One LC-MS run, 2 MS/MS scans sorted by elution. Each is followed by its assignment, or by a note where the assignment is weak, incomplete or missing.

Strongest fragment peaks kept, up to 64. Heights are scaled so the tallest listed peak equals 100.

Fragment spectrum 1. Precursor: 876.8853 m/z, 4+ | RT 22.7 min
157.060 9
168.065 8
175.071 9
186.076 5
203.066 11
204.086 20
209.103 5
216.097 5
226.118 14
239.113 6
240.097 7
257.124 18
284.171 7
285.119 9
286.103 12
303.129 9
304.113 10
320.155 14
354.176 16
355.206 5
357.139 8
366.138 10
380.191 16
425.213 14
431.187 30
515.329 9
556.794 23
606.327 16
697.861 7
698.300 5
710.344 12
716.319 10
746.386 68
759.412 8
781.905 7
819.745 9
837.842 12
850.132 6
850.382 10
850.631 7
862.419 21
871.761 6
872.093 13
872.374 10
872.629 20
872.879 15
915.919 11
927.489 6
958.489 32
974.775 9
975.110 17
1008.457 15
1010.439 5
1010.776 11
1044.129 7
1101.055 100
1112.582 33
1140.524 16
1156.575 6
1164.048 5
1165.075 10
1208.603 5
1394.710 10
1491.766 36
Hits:
1. SDTATGGESAGHATSSQEP(+15.99)SGC(+57.02)SDQRPAEDLNIR | 35%
2. something unlisted | 65%
Fragment annotation:
- 175.071: a2
- 203.066: b2
- 286.103: b3-H2O
- 304.113: b3
- 357.139: b4-H2O
- 515.329: y4
- 606.327: y10(2+)
- 837.842: b18(2+)
- 850.382: y15-H2O(2+)
- 872.374: parent-H2O(4+)
- 872.629: parent-NH3(4+)
- 872.879: parent-NH3(4+) 13C
- 915.919: y16(2+)
- 927.489: y8
- 1010.439: y29(3+)
- 1010.776: y29(3+) 13C
- 1044.129: y30(3+)

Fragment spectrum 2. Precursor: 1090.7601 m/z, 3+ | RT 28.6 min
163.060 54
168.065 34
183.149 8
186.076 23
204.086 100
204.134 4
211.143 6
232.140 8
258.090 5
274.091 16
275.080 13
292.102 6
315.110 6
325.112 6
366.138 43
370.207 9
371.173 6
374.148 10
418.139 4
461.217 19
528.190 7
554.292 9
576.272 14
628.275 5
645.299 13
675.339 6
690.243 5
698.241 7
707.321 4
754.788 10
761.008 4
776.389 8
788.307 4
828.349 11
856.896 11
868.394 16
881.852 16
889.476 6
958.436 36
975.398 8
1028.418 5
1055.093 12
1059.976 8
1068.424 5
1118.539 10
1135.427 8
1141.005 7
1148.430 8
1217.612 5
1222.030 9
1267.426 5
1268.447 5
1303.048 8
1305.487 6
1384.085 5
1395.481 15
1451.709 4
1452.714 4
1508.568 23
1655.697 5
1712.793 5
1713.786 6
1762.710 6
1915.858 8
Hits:
1. C(+57.02)NVC(+57.02)EC(+57.02)HSGYQLPLC(+57.02)QEC(+57.02)P(+15.99)GC(+57.02)PSPC(+57.02)GK | 40%
2. something unlisted | 60%
Fragment annotation:
- 204.134: y2
- 275.080: b2
- 315.110: internal GC(+57.02)P
- 371.173: internal PLC(+57.02)
- 374.148: b3
- 418.139: internal C(+57.02)QE
- 461.217: y4
- 628.275: y6-NH3
- 645.299: y6
- 698.241: b11(2+)
- 754.788: b12(2+)
- 788.307: y7-NH3
- 881.852: y15(2+)
- 975.398: y9
- 1068.424: b17(2+)
- 1135.427: y10
- 1148.430: b18(2+)
- 1267.426: b10
- 1395.481: b11
- 1508.568: b12
- 1762.710: y15

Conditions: Protein digestion was performed with trypsin. The experiment used HCD for fragmentation.